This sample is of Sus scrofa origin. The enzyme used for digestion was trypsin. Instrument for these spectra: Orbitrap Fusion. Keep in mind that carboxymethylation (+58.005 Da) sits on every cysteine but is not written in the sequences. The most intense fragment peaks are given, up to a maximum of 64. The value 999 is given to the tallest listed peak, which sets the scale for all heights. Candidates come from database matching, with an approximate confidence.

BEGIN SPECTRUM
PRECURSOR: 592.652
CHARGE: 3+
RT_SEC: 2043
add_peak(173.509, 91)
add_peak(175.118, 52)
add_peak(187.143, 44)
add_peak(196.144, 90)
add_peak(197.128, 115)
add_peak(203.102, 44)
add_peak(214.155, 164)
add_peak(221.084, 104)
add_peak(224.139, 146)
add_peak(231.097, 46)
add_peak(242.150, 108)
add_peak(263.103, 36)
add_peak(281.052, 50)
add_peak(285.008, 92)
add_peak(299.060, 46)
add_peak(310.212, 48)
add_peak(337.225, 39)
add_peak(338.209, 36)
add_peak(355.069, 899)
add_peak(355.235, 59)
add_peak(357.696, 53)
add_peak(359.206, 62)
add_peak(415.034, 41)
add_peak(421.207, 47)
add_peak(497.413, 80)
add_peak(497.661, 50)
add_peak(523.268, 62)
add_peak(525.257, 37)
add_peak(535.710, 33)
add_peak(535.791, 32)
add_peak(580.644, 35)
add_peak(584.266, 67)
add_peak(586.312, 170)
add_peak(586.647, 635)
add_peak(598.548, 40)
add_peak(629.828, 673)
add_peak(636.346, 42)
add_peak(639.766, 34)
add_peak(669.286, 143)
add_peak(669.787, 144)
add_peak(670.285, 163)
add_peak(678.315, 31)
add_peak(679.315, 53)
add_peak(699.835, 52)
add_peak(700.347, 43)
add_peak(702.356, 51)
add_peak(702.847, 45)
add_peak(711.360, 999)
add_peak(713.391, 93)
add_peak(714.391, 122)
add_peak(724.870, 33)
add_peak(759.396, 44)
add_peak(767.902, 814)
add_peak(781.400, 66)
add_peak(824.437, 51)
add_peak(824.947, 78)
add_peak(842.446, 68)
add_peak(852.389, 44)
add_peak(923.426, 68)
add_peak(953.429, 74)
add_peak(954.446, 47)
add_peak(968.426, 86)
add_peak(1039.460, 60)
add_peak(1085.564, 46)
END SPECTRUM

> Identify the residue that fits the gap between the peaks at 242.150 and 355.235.
The observed gap, 113.085, agrees with the residue mass of leucine or isoleucine (L/I), 113.084.

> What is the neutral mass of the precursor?
The neutral mass is 1774.934 Da, from (m/z − 1.00728) × 3.

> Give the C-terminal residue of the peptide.
Arginine [R].

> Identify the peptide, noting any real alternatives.
QLIYSTNSRPTGVPSR
ID confidence: confident
Other possibilities: none

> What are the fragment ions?
175.118 [y1]; 197.128 [internal VP]; 214.155 [a2]; 224.139 [b2-H2O]; 242.150 [b2]; 337.225 [b3-H2O]; 338.209 [b3-NH3]; 355.235 [b3]; 359.206 [y3]; 523.268 [b9-H2O²⁺]; 535.791 [y10²⁺]; 586.312 [y11²⁺]; 586.647 [precursor-H2O³⁺]; 629.828 [y12²⁺]; 702.356 [y13-H2O²⁺]; 702.847 [y13-NH3²⁺]; 711.360 [y13²⁺]; 713.391 [y7]; 759.396 [y14-NH3²⁺]; 767.902 [y14²⁺]; 824.437 [y15²⁺]

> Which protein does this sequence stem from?
Ig-like domain-containing protein (A0A8D0NS20), residues 156 to 171 (shared; other genes: 9).

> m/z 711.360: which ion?
What appears at m/z 711.360 is y13²⁺, namely the last 13 residues (YSTNSRPTGVPSR), charge 2+.